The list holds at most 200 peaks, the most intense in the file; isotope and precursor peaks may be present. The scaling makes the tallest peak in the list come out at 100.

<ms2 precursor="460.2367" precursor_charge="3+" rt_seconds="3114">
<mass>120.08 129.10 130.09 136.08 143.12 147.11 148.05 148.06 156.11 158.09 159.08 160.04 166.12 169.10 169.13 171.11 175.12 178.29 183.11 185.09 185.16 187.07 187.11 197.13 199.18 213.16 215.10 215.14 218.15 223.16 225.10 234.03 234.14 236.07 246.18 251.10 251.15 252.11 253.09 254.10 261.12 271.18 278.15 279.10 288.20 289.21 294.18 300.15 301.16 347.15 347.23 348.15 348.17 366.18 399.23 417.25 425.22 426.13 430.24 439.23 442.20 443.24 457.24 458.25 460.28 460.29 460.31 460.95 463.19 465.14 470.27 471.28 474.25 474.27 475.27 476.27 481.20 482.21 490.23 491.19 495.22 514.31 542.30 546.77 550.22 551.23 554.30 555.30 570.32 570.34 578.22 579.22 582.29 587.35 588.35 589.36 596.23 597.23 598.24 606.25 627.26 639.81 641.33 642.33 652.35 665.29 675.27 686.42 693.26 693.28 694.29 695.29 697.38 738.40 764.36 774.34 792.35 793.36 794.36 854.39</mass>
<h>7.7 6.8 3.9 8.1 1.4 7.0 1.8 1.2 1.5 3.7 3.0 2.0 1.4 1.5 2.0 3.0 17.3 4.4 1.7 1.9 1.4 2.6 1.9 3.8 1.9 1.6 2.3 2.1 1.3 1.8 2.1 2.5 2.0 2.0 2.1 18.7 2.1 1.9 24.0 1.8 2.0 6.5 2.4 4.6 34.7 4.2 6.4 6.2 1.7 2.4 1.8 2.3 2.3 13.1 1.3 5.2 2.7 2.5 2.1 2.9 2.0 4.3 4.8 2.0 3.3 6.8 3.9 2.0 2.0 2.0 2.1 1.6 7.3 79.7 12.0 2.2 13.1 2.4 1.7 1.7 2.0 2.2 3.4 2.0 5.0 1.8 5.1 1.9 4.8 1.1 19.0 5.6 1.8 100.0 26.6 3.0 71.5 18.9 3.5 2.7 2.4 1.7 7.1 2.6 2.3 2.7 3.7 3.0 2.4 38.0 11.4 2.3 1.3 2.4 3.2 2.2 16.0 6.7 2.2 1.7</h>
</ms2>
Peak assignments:
175.12,y1 +R
288.20,y2 +L
417.25,y3 +E
474.27,y4 +G
587.35,y5 +I
294.18,y5(2+)
686.42,y6 +V
253.09,b2 +DH
366.18,b3 +L
481.20,b4 +D
596.23,b5 +D
693.28,b6 +P
347.15,b6(2+)
792.35,b7 +V
158.09,y1-NH3
271.18,y2-NH3
399.23,y3-H2O
457.24,y4-NH3
570.32,y5-NH3
348.17,b3-H2O
463.19,b4-H2O
578.22,b5-H2O
675.27,b6-H2O
774.34,b7-H2O
225.10,a2
665.29,a6
764.36,a7
143.12,IG-CO internal
159.08,GE-CO internal
169.13,PV-CO internal
171.11,IG internal
185.16,VI-CO internal
187.07,GE internal
197.13,PV internal
213.16,VI internal
223.16,HL-CO internal
251.15,HL internal
300.15,IGE internal
254.10,b2+i
289.21,y2+i
301.16,IGE internal+i
458.25,y4-NH3+i
475.27,y4+i
476.27,y4+2i
482.21,b4+i
579.22,b5-H2O+i
588.35,y5+i
589.36,y5+2i
597.23,b5+i
598.24,b5+2i
694.29,b6+i
695.29,b6+2i
793.36,b7+i
794.36,b7+2i
Ranked matches:
* DHLDDPVIGELR 99%
Elemental formula: C59H95N17O21 | Matched intensity: 75% | Bond coverage: 10 of 11 | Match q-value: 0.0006 | Protein: NADH-quinone oxidoreductase subunit C/D (nuoC, Q8XCW9) | Location: 19-30 | Taxon: Escherichia coli | Neutral mass: 1377.688 Da | Residues the ladder does not order: D1-H2

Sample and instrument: The sample under study is from Escherichia coli. The sample: run type: fraction series; strain: K12; material: affinity pull-down eluate from cell lysate; genotype: SPA-tagged rpoB; treatment: anti-FLAG pull-down, bait RpoB; extract: sulfo-SDA crosslinked tryptic peptides, peptide size exclusion fraction; fraction: SEC fraction 10. Digestion: trypsin. Instrument | Orbitrap Fusion Lumos.